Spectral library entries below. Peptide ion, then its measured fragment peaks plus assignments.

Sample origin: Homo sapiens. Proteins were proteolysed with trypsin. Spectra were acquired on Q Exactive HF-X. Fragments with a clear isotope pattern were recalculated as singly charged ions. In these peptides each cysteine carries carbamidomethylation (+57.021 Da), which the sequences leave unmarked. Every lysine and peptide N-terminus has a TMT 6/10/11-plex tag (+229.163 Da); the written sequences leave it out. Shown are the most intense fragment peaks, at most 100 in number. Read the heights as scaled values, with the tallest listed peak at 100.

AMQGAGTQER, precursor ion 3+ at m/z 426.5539
101.071 42 Q immonium
102.055 17 E immonium
104.053 18 M immonium
110.071 47
112.087 8 R-NH3 immonium
113.071 6
115.087 8
116.071 9
136.076 16
141.066 10
156.077 4
158.092 23 y_1-NH3
159.076 6
167.081 5
173.149 5
175.119 67 y_1
176.160 3
185.092 5
186.087 3 int GAG
195.076 3
198.631 17
203.103 9
212.103 6 int AGT-H2O
212.629 7
213.087 4
213.132 26
213.637 65
227.103 3
227.634 33
228.098 4
230.114 6 int AGT
230.170 77 intact tag
231.098 8
240.098 4
241.130 3
242.149 4
248.181 4
269.125 12
273.212 19 a_1
280.657 8
287.135 8 y_2-NH3
287.194 8
301.185 7
301.207 67 b_1
304.161 12 y_2
312.178 21
317.202 21
343.209 15
344.249 23
363.706 6
376.276 41
394.214 16
396.255 6
397.183 7
398.166 8
404.253 18 a_2
415.194 15 y_3-NH3
424.251 10
432.220 26 y_3
432.248 100 b_2
447.316 6
449.274 53
454.261 42
463.308 69
483.286 4
489.777 4
509.304 26
511.283 14
527.314 13
532.312 6 a_3
533.267 15 y_4
537.298 64
555.309 33
560.306 29 b_3
572.279 35 y_5-H2O
572.307 6
589.331 6 a_4
590.289 78 y_5
594.348 40
600.301 24 b_4-NH3
617.328 75 b_4
638.346 33
640.325 5
646.348 5
656.357 6
661.326 12 y_6
666.340 21
684.351 23
688.366 4 b_5
700.336 8 y_7-H2O
705.380 5
718.347 23 y_7
723.390 10
788.423 56
790.555 16
881.495 4
1119.673 13
1122.683 9
1259.681 5
1277.805 29
Confidence: high, 99%

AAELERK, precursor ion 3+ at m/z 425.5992
101.071 14
102.055 26 E immonium
110.071 77
112.087 7 R-NH3 immonium
115.087 6
116.071 4
120.081 7
136.076 70
158.092 11
170.121 13
173.150 7
175.119 32
175.156 5
184.118 9
186.153 3
188.160 4
192.631 15
213.309 8
221.103 4
229.167 5
230.170 100 intact tag
234.150 7
241.082 3
248.147 25
248.180 4
249.098 4
249.159 2
273.212 5 a_1
285.134 4
290.158 11
298.671 11
301.207 23 b_1
304.155 8
311.146 6
312.669 18
315.259 8
339.234 12
344.249 10 a_2
362.170 3
367.229 50
372.244 54 b_2
375.745 15
376.275 75 y_1
384.750 3
401.211 4
418.243 4
440.204 3
444.259 5
463.307 5
473.292 5 a_3
473.328 6
475.241 33
489.360 39
495.287 14
501.287 28 b_3
507.313 9
515.350 7 y_2-NH3
525.360 3
531.261 7
532.377 5 y_2
535.308 23
550.320 3
595.273 3
596.333 4
612.300 35
614.371 9 b_4
624.330 14
628.374 7
631.386 3
632.385 4
636.358 6
644.392 8 y_3-NH3
652.424 14
664.351 15
694.371 3
723.332 3
730.441 5
741.343 5
743.416 3 b_5
759.397 5
762.406 3
774.504 11 y_4
786.503 92
850.500 26
888.518 5
917.525 43
958.529 3
960.524 3
964.547 4
966.548 3
974.584 4 y_6
1045.621 8
1101.634 9
1116.748 5
1117.657 81
1118.741 6
1120.732 5
1274.782 77 precursor
1274.865 13
1275.647 5
Confidence: fairly high, 95%

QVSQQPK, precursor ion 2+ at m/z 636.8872
101.071 13 Q immonium
102.055 8
104.053 3
110.071 25
112.087 4
113.071 3
115.087 3
116.071 4
119.081 3
133.043 3
133.054 3
136.076 5
140.071 2
141.102 4
145.061 4
157.133 4
158.092 8
159.113 5
169.097 5
171.076 3
173.150 10
175.119 36
175.156 5
179.093 2
184.071 2
185.092 3
186.153 4
187.071 2
188.160 12
195.076 4
198.087 2
199.071 2
202.075 5
207.088 2
213.087 2
216.098 4
220.086 5
230.113 6
230.170 100 intact tag
238.081 2
246.156 12
247.196 2
249.156 4
263.103 3
263.153 4
270.109 2
300.120 2
312.166 2
312.178 4
315.159 3
315.202 2
330.234 13 a_1
358.229 42 b_1
376.276 35 y_1
409.229 4
429.302 4 a_2
430.241 4
442.178 2
451.207 2
457.297 14 b_2
473.329 75 y_2
477.324 54
509.287 2
522.267 4
523.780 4
537.287 4
544.329 11 b_3
548.361 4
576.392 8
584.361 5 y_3-NH3
601.387 5 y_3
610.339 4
664.352 4
672.388 12 b_4
689.414 7
725.366 3
729.442 3 y_4
736.440 3
755.385 4
756.387 11
772.450 9 a_5
783.418 2 b_5-NH3
796.403 6
800.447 26 b_5
812.399 5
816.479 17 y_5
834.486 9
875.926 5
897.452 3
915.485 4
915.545 7 y_6
941.443 3
1043.551 5
1098.579 8
1100.626 2
1114.641 21
1116.589 87
1118.657 10
1228.696 8
1255.741 10
Confidence: high, 99%

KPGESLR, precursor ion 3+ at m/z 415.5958
102.055 2 E immonium
110.071 18
112.087 6 R-NH3 immonium
113.071 2
115.087 5
116.071 6
134.076 1
136.076 6
155.081 3
156.123 1
157.108 1 y_1-H2O
157.133 2
158.092 10 y_1-NH3
173.128 2
173.150 3
175.119 44 y_1
175.156 2
181.097 1
186.153 3
188.160 4
199.180 3
201.123 1
214.993 2
215.085 1
226.119 2
230.170 49 intact tag
244.093 1
247.196 4
248.181 3
271.177 2 y_2-NH3
273.212 2
284.124 5 int PGE
288.203 2 y_2
301.207 4
306.159 2
313.243 2
330.270 2
343.254 3
353.145 2
358.210 2 y_3-NH3
371.156 3 int PGES
375.235 9 y_3
376.276 8
403.312 2
405.245 3
429.302 5
431.303 5
432.266 2
432.310 9
473.774 2
490.319 2
501.268 1
504.278 1 y_4
514.286 2
531.271 10
535.316 1
535.838 3 b_6++
551.351 2
559.433 40 a_1
561.299 6 y_5
587.427 16 b_1
598.320 3
604.362 4
630.367 1
640.343 1 y_6-H2O
641.324 3 y_6-NH3
658.352 37 y_6
741.502 4 b_3
802.561 2
829.583 3
830.383 1
842.550 9 a_4
860.495 1
870.545 22 b_4
911.526 3
913.590 1
928.521 5
929.582 17 a_5
930.511 2
932.520 8
934.541 8
936.536 5
939.569 4 b_5-H2O
946.542 1
957.577 22 b_5
982.561 2
1014.505 2
1015.610 8
1017.576 3
1042.567 2
1042.667 8
1072.629 5
1088.563 4
1088.649 95
1118.656 2
1226.661 2
1226.767 2
1244.674 22
1244.772 100 precursor
1500.871 3
Confidence: high, 99%